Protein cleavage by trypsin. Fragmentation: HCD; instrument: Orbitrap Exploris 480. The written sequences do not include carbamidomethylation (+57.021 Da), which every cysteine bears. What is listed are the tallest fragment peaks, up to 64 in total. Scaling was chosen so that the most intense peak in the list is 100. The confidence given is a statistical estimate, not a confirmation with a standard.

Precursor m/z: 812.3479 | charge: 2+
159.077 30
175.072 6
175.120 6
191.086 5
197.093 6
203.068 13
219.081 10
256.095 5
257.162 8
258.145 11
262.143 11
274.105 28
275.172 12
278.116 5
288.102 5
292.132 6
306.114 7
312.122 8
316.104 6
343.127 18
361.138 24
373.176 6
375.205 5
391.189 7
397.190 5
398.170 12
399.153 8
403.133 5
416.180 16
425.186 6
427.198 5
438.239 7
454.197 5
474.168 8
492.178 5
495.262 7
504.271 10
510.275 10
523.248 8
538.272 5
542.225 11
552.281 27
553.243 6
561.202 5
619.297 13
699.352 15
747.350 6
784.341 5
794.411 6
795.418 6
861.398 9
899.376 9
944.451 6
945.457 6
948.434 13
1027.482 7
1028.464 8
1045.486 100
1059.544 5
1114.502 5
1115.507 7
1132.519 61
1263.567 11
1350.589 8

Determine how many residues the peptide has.
It contains 15 residues.

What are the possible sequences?
SADSMSPSNQDLEDK (0.99)

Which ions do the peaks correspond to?
159.08  b2
175.07  internal-DS-28
191.09  internal-SM-28
203.07  internal-DS
219.08  internal-SM
256.10  b3-18
262.14  y2
274.11  b3
288.10  internal-SMS-18
306.11  internal-SMS
343.13  b4-18
361.14  b4
373.18  y3-18
391.19  y3
427.20  internal-PSNQ
474.17  b5-18
492.18  b5
504.27  y4
523.25  y9^2
542.23  internal-PSNQD
561.20  b6-18
619.30  y5
747.35  y6
861.40  y7
948.43  y8
1027.48  y9-18
1028.46  y9-17
1045.49  y9
1114.50  y10-18
1132.52  y10
1263.57  y11
1350.59  y12

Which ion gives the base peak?
Ion y9 is the peak at m/z 1045.486: the last 9 residues (PSNQDLEDK), charge 1+.

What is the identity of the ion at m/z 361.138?
m/z 361.138 is b4: the first 4 residues (SADS), charge 1+.

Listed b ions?
b2, b3, b4 and b5.

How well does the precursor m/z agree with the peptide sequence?
The error is +5.1 ppm, given a calculated m/z of 812.3438.